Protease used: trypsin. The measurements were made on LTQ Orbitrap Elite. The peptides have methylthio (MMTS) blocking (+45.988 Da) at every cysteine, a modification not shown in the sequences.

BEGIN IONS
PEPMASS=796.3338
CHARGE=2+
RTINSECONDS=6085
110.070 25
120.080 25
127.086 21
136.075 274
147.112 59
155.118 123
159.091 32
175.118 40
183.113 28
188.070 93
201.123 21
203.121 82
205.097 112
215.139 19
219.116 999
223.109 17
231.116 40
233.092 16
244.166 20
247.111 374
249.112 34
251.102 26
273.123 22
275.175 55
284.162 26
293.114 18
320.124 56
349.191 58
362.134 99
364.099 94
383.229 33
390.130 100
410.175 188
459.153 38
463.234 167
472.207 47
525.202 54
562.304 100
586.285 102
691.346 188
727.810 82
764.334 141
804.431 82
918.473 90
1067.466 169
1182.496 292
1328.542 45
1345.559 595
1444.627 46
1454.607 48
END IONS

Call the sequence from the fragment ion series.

For precursor m/z 796.3338 and charge 2+: neutral mass 1590.653 Da.

y series, C-terminal end first, starting from the mass of water plus a proton (19.018):
y1 147.112: +128.094 = K
y3 349.191: +202.079 = perhaps A + M, or T + T (order unknown)
y4 463.234: +114.043 = N
y5 562.304: +99.070 = V
y6 691.346: +129.042 = E
y7 804.431: +113.085 = L/I
y8 918.473: +114.042 = N
y9 1067.466: +148.993 = C(+45.99)
y10 1182.496: +115.030 = D
y11 1345.559: +163.063 = Y
y12 1444.627: +99.068 = V
What is left from the last y ion to MH+: 147.03 = M(+15.99)

b ladder, starting at 1.007 for a proton, read from the N-terminus:
b2 247.111: +246.104 = perhaps M(+15.99) + V (order unknown)
b3 410.175: +163.064 = Y
b4 525.202: +115.027 = D

These singly charged ions give only part of the sequence: M[Oxidation]VYDCNLEVN<gap 202.079>K. L is written for L/I.

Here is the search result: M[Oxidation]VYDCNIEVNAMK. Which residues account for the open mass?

- AM: calculated 202.078, observed 202.079
Calculated mass 1590.655 Da; observed 1590.653 Da.

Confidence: secure
Assigned peaks: 136.075: immonium Y, 147.112: y1, 183.113: b2-CH4SO, 219.116: a2, 247.111: b2, 349.191: y3, 410.175: b3, 463.234: y4, 525.202: b4, 562.304: y5, 691.346: y6, 764.334: p-CH4SO++, 804.431: y7, 918.473: y8, 1067.466: y9, 1182.496: y10, 1328.542: y11-NH3, 1345.559: y11, 1444.627: y12